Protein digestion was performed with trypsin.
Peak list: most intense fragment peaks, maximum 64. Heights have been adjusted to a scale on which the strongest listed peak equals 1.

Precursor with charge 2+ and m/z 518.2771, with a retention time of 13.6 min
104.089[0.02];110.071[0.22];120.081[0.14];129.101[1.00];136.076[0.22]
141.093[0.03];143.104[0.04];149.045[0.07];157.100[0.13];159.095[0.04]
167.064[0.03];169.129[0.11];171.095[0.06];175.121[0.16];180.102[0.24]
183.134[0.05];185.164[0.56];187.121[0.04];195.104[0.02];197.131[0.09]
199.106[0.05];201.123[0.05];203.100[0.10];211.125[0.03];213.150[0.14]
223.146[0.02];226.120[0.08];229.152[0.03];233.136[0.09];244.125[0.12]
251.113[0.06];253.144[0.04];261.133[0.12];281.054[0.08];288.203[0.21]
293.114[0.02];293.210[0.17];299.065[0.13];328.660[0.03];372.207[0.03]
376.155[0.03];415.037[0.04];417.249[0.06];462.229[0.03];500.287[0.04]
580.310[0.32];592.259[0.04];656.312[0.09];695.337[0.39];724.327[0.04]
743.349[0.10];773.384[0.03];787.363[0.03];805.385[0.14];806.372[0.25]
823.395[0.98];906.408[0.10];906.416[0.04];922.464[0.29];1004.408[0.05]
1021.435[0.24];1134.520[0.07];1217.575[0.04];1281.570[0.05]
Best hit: IVQDYELR
Probability correct: 0.99
Calculated mass: 1034.5397 Da
Precursor error: -0.0 ppm
Share of listed intensity explained: 43%
Bond coverage: 7 of 7
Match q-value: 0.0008
Observed mass: 1034.540 Da
Residues whose order the peaks leave open: none
Peak labels:
136.08,immonium Y
175.12,y1+
185.16,a2+
288.20,y2+
293.11,internal YE
417.25,y3+
580.31,y4+
695.34,y5+
805.39,y6-H2O+
806.37,y6-NH3+
823.40,y6+
922.46,y7+